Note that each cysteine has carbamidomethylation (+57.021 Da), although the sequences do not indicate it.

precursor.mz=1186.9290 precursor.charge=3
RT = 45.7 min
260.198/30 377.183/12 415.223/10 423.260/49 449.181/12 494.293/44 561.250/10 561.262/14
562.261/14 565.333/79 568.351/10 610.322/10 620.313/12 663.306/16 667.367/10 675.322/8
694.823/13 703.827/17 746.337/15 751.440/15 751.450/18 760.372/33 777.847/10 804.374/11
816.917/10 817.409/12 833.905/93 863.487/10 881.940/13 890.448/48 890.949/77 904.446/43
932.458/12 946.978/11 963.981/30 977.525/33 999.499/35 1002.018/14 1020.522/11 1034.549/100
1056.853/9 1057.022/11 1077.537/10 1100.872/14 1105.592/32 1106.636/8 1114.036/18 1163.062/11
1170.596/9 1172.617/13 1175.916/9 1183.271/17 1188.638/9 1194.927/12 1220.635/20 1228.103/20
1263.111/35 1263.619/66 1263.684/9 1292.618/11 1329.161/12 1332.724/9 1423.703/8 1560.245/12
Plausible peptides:
1. AAAYGQTQITDASQLFIFANDLNAGPESVAAYIK, near certain
Elemental formula: C160H244N40O52
Theoretical neutral mass: 3557.7678 Da
Error: -0.7 ppm
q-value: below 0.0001
Measured neutral mass: 3557.765 Da
Residues the ladder does not order: A1-Y4, G5-Q6, Q8-I9, T10-L15, A19-D21, P26-E27, S28-V29, I33-K34
Peak annotations: 260.198 y2, 377.183 b4, 423.260 y3, 494.293 y4, 562.261 b6, 565.333 y5, 610.322 y12^2+, 663.306 b7, 751.440 y7, 816.917 y16^2+, 881.940 y17-NH3^2+, 890.448 y17^2+, 890.949 y17^2+ 13C, 904.446 b9, 946.978 y18^2+, 977.525 y9, 1020.522 y19^2+, 1034.549 y10, 1105.592 y11, 1332.724 y13

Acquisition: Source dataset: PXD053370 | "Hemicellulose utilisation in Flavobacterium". The material is from Flavobacterium sp. F52. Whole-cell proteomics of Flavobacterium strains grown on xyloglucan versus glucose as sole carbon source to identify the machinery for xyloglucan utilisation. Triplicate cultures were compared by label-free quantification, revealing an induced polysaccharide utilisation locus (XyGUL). Conditions of this sample: material: whole cells; medium: minimal A medium with glucose. Digest: trypsin. Instrument: Orbitrap Fusion.